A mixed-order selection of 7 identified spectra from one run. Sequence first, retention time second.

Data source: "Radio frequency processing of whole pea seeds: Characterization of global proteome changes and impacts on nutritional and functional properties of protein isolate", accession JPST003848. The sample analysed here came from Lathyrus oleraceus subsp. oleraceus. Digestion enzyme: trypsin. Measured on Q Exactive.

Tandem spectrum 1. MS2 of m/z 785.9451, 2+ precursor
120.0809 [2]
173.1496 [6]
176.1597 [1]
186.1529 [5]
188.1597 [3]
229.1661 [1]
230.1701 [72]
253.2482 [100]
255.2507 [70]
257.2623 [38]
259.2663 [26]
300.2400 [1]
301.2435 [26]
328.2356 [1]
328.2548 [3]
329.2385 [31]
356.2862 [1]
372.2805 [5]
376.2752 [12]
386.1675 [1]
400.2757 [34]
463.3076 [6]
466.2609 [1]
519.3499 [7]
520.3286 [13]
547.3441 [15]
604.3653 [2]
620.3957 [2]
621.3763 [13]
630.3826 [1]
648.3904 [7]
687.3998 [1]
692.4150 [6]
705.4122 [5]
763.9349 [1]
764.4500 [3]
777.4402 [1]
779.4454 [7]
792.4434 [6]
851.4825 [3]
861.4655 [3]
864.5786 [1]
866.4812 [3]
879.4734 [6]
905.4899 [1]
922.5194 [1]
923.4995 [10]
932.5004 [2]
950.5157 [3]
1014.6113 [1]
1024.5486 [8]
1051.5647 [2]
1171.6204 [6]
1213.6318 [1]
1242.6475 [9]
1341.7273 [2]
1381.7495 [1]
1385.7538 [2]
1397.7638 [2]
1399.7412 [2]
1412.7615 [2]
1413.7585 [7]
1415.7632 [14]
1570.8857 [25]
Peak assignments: 376.2752 y1 +K[TMT6plex], 463.3076 y2 +S, 520.3286 y3 +G, 621.3763 y4 +T, 692.4150 y5 +A, 779.4454 y6 +S, 866.4812 y7 +S, 923.4995 y8 +G, 1024.5486 y9 +T, 1171.6204 y10 +F, 1242.6475 y11 +A, 329.2385 b1 +[TMT6plex]-V, 400.2757 b2 +A, 547.3441 b3 +F, 648.3904 b4 +T, 705.4122 b5 +G, 792.4434 b6 +S, 879.4734 b7 +S, 950.5157 b8 +A, 1051.5647 b9 +T, 905.4899 y8-H2O, 630.3826 b4-H2O, 687.3998 b5-H2O, 861.4655 b7-H2O, 932.5004 b8-H2O, 301.2435 a1, 372.2805 a2, 519.3499 a3, 620.3957 a4, 764.4500 a6, 851.4825 a7, 922.5194 a8, 777.4402 precursor-NH3 2+, 1570.8857 precursor, 120.0809 imm F, 230.1701 cleaved tag
Ranked matches:
1. [TMT6plex]-VAFTGSSATGSK[TMT6plex] - almost certain
Eluted at 41.5 min

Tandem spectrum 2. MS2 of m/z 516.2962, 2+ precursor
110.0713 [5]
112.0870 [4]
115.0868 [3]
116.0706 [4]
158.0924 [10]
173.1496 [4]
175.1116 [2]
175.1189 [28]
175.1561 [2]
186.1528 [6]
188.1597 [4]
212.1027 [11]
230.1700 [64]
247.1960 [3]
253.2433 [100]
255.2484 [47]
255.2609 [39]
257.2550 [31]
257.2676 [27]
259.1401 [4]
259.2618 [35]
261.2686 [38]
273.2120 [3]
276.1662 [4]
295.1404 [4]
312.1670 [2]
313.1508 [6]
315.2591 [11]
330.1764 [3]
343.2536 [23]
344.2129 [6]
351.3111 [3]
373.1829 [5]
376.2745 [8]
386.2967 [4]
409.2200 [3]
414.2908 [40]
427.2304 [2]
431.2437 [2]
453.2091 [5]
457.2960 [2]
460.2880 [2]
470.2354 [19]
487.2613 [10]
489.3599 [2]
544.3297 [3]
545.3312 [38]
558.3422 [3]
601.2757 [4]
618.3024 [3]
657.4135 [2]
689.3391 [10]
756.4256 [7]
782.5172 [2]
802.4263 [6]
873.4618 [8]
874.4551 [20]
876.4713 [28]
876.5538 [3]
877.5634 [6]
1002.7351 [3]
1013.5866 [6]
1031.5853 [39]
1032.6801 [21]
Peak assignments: 175.1189 y1 +R, 276.1662 y2 +T, 487.2613 y4 +PN, 618.3024 y5 +M, 689.3391 y6 +A, 343.2536 b1 +[TMT6plex]-L, 414.2908 b2 +A, 545.3312 b3 +M, 756.4256 b5 +PN, 158.0924 y1-NH3, 259.1401 y2-NH3, 373.1829 y3-NH3, 470.2354 y4-NH3, 601.2757 y5-NH3, 315.2591 a1, 386.2967 a2, 1031.5853 precursor, 295.1404 internal PNT-H2O, 313.1508 internal PNT, 112.0870 imm R-NH3, 230.1700 cleaved tag
Ranked matches:
1. [TMT6plex]-LAMPNTR - almost certain
Eluted at 37.0 min

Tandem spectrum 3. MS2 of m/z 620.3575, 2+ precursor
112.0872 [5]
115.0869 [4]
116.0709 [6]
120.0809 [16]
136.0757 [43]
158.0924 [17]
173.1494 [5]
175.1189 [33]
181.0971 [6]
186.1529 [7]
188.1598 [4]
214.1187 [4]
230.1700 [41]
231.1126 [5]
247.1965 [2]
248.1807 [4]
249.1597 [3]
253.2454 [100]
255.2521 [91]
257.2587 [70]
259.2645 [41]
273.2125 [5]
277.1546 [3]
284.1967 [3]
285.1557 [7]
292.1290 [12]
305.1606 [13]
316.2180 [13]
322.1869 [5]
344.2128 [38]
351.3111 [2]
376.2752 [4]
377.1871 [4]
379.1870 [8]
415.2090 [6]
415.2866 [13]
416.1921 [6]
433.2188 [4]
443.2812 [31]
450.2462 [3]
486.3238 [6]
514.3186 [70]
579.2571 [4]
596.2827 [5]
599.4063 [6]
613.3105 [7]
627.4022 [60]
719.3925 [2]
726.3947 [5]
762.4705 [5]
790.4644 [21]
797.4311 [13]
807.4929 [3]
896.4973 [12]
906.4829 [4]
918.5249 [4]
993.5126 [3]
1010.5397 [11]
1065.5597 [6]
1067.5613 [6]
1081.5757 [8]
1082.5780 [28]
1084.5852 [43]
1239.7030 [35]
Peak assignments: 175.1189 y1 +R, 322.1869 y2 +F, 450.2462 y3 +Q, 613.3105 y4 +Y, 726.3947 y5 +L, 797.4311 y6 +A, 896.4973 y7 +V, 344.2128 b1 +[TMT6plex]-N, 443.2812 b2 +V, 514.3186 b3 +A, 627.4022 b4 +L, 790.4644 b5 +Y, 918.5249 b6 +Q, 158.0924 y1-NH3, 305.1606 y2-NH3, 433.2188 y3-NH3, 596.2827 y4-NH3, 316.2180 a1, 415.2866 a2, 486.3238 a3, 599.4063 a4, 762.4705 a5, 1239.7030 precursor, 249.1597 internal LY-CO, 277.1546 internal LY, 284.1967 internal VAL, 292.1290 internal YQ, 112.0872 imm R-NH3, 120.0809 imm F, 136.0757 imm Y, 230.1700 cleaved tag
Ranked matches:
1. [TMT6plex]-NVALYQFR - almost certain
Eluted at 49.4 min

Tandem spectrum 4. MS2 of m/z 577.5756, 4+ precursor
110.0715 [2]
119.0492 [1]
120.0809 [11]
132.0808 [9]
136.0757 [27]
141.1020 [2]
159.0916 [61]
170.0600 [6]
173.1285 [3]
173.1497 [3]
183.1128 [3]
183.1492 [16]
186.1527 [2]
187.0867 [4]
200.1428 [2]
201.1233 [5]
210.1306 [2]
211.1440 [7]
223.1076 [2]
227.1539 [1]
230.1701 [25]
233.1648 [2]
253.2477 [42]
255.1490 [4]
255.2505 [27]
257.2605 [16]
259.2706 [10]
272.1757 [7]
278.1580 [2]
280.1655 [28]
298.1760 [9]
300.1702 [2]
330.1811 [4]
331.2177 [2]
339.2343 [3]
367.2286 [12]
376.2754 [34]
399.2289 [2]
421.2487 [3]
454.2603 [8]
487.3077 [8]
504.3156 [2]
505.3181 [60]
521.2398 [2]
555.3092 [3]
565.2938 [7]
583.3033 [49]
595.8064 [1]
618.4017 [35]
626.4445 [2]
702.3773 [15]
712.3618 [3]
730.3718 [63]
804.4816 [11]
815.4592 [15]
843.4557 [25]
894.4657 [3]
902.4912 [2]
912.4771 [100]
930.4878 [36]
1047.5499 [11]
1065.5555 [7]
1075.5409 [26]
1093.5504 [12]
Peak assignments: 376.2754 y1 +K[TMT6plex], 505.3181 y2 +E, 618.4017 y3 +I, 804.4816 y4 +W, 367.2286 b1 +[TMT6plex]-H, 454.2603 b2 +S, 583.3033 b3 +E, 730.3718 b4 +F, 843.4557 b5 +I, 930.4878 b6 +S, 1093.5504 b7 +Y, 595.8064 b8 2+ +P, 487.3077 y2-H2O, 565.2938 b3-H2O, 712.3618 b4-H2O, 912.4771 b6-H2O, 1075.5409 b7-H2O, 339.2343 a1, 555.3092 a3, 702.3773 a4, 815.4592 a5, 902.4912 a6, 1065.5555 a7, 173.1285 internal IS-CO, 183.1128 internal IS-H2O, 183.1492 internal PI-CO, 201.1233 internal IS, 211.1440 internal PI, 272.1757 internal LW-CO, 280.1655 internal PIS-H2O, 298.1760 internal PIS, 300.1702 internal LW, 110.0715 imm H, 120.0809 imm F, 136.0757 imm Y, 159.0916 imm W, 230.1701 cleaved tag
Ranked matches:
1. [TMT6plex]-HSEFISYPISLWIEK[TMT6plex] - almost certain
Eluted at 76.6 min

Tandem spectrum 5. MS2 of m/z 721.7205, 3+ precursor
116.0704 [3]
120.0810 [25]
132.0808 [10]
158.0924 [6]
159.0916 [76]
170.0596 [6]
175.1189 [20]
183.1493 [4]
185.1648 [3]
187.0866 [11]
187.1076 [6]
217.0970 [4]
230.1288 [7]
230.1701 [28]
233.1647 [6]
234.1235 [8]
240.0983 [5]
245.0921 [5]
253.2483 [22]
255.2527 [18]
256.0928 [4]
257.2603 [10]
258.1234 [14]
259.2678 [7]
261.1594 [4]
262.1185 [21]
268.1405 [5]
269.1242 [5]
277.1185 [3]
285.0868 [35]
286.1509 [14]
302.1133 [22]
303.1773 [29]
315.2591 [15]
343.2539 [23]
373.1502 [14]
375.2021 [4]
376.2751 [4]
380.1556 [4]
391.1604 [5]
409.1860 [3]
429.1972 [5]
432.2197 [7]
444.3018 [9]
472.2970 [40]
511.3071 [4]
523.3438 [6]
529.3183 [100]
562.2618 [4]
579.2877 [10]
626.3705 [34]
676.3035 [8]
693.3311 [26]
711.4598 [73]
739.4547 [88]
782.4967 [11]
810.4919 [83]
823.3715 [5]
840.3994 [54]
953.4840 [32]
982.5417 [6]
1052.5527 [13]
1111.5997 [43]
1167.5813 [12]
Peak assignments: 175.1189 y1 +R, 303.1773 y2 +Q, 432.2197 y3 +E, 579.2877 y4 +F, 693.3311 y5 +N, 840.3994 y6 +F, 953.4840 y7 +L, 1052.5527 y8 +V, 1167.5813 y9 +D, 343.2539 b1 +[TMT6plex]-L, 472.2970 b2 +E, 529.3183 b3 +G, 626.3705 b4 +P, 739.4547 b5 +I, 810.4919 b6 +A, 1111.5997 b8 +WD, 158.0924 y1-NH3, 286.1509 y2-NH3, 562.2618 y4-NH3, 676.3035 y5-NH3, 823.3715 y6-NH3, 511.3071 b3-H2O, 315.2591 a1, 444.3018 a2, 711.4598 a5, 782.4967 a6, 230.1288 internal AW-CO, 233.1647 internal LF-CO, 234.1235 internal FN-CO, 258.1234 internal AW, 261.1594 internal LF, 262.1185 internal FN, 277.1185 internal FE, 302.1133 internal WD, 373.1502 internal AWD, 375.2021 internal LFN, 391.1604 internal NFE, 409.1860 internal FNF, 120.0810 imm F, 159.0916 imm W, 230.1701 cleaved tag
Ranked matches:
1. [TMT6plex]-LEGPIAWDVLFNFEQR - almost certain
Eluted at 95.2 min

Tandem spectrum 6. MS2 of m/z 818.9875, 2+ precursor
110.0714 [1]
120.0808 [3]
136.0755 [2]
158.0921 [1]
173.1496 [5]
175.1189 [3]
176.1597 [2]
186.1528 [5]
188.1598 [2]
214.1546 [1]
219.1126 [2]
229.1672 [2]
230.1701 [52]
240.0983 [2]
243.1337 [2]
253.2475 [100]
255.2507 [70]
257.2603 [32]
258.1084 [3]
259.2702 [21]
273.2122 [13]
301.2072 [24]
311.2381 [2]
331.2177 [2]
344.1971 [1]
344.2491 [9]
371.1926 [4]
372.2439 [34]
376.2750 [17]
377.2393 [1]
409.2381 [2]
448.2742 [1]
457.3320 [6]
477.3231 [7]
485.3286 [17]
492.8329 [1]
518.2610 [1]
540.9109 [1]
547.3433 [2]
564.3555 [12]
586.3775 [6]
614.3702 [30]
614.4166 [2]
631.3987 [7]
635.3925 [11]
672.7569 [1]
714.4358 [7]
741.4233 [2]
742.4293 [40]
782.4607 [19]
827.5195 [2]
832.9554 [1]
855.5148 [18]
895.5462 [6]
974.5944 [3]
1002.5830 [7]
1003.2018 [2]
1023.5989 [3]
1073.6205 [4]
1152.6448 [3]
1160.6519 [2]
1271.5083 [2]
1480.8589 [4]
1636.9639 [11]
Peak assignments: 376.2750 y1 +K[TMT6plex], 477.3231 y2 +T, 564.3555 y3 +S, 635.3925 y4 +A, 782.4607 y5 +F, 895.5462 y6 +I, 448.2742 y6 2+, 1023.5989 y7 +Q, 1152.6448 y8 +E, 301.2072 b1 +[TMT6plex]-A, 372.2439 b2 +A, 485.3286 b3 +L, 614.3702 b4 +E, 742.4293 b5 +Q, 855.5148 b6 +I, 1002.5830 b7 +F, 1073.6205 b8 +A, 1160.6519 b9 +S, 273.2122 a1, 344.2491 a2, 457.3320 a3, 586.3775 a4, 714.4358 a5, 827.5195 a6, 1636.9639 precursor, 219.1126 internal FA, 240.0983 internal EQ-H2O, 243.1337 internal LE, 258.1084 internal EQ, 371.1926 internal LEQ, 518.2610 internal EQIF, 120.0808 imm F, 230.1701 cleaved tag
Ranked matches:
1. [TMT6plex]-AALEQIFASTK[TMT6plex] - almost certain
Eluted at 66.9 min

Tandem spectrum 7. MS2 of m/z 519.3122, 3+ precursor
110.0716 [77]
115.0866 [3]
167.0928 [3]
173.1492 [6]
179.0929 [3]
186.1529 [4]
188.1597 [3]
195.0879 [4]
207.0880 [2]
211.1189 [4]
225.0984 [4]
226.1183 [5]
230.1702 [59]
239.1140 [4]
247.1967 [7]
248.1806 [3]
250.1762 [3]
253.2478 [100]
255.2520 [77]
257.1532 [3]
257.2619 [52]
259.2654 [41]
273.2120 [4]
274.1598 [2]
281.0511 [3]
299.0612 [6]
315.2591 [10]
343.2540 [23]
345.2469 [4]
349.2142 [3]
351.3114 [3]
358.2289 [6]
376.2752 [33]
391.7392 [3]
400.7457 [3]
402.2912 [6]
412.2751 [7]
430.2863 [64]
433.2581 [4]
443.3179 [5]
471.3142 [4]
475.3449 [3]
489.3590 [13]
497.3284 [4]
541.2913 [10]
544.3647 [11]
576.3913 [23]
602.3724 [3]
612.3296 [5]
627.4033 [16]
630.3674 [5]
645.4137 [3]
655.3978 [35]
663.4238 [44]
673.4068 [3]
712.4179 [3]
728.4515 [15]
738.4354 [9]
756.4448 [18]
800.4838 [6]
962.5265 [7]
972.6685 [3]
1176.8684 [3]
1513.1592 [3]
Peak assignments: 376.2752 y1 +K[TMT6plex], 489.3590 y2 +L, 576.3913 y3 +S, 663.4238 y4 +S, 800.4838 y5 +H, 400.7457 y5 2+, 343.2540 b1 +[TMT6plex]-L, 430.2863 b2 +S, 655.3978 b4 +PQ, 756.4448 b5 +T, 645.4137 y4-H2O, 391.7392 y5-H2O 2+, 412.2751 b2-H2O, 738.4354 b5-H2O, 962.5265 b7-H2O, 315.2591 a1, 402.2912 a2, 627.4033 a4, 728.4515 a5, 207.0880 internal HS-H2O, 211.1189 internal TH-CO, 225.0984 internal HS, 226.1183 internal PQ, 239.1140 internal TH, 110.0716 imm H, 230.1702 cleaved tag
Ranked matches:
1. [TMT6plex]-LSPQTHSSLK[TMT6plex] - almost certain
Eluted at 33.0 min